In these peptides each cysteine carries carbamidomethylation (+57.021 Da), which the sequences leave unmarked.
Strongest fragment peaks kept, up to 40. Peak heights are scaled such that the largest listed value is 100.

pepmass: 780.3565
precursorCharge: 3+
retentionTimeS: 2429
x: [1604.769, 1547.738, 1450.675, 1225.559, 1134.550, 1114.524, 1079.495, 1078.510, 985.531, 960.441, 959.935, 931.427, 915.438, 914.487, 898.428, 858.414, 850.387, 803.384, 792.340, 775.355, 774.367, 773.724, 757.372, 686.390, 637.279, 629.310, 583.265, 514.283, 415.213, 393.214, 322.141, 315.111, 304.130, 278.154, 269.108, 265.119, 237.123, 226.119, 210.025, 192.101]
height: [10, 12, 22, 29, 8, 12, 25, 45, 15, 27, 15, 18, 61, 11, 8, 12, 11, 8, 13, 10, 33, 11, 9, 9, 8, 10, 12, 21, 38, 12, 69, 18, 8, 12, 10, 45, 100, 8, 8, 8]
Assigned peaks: 278.154 y2; 415.213 y3; 514.283 y4; 629.310 y5; 757.372 y6; 858.414 y7; 915.438 y8; 1078.510 y9; 1225.559 y10; 1450.675 y12; 1547.738 y13; 774.367 y13++; 1604.769 y14; 931.427 y16++; 959.935 y17++; 265.119 b2; 322.141 b3; 792.340 b8; 304.130 b3-H2O; 237.123 a2; 226.119 int. PQ; 269.108 int. HM; 315.111 int. GPC; 637.279 int. PCGPPQ; 960.441 y17++ 13C
Matches:
  TYGVGPCGPPQFYGTQDVHMK (prob. 0.99)
Modifications: only the fixed ones; Calculated monoisotopic mass: 2338.0511 Da; Precursor mass error: -1.5 ppm; Bonds covered: 16 of 20; Protein's organism: Gibberella zeae

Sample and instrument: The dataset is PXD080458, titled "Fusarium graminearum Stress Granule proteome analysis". Origin (species): Fusarium graminearum. Recorded for this sample: extract: stress granule-enriched fraction. Peptides were generated by digestion with trypsin. The peptides were measured on Q Exactive.